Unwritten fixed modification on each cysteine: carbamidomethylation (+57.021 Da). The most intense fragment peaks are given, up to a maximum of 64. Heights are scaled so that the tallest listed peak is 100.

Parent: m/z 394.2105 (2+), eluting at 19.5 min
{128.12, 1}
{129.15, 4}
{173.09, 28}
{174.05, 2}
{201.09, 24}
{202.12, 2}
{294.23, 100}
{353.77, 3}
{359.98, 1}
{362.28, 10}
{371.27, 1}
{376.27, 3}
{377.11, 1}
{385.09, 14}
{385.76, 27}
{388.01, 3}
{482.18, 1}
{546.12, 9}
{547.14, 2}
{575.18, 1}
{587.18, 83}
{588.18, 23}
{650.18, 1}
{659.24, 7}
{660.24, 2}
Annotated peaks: -
Putative peptide: unknown
Neutral mass: 786.406 Da

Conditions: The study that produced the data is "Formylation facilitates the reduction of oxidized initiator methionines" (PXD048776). Sample origin: Escherichia coli. The sample: method: C18 nanoLC, Orbitrap Fusion Lumos, positive mode, DDA CID. Proteolysis was carried out with trypsin. Fragmentation technique: CID. Fragment tolerance: 0.5 m/z.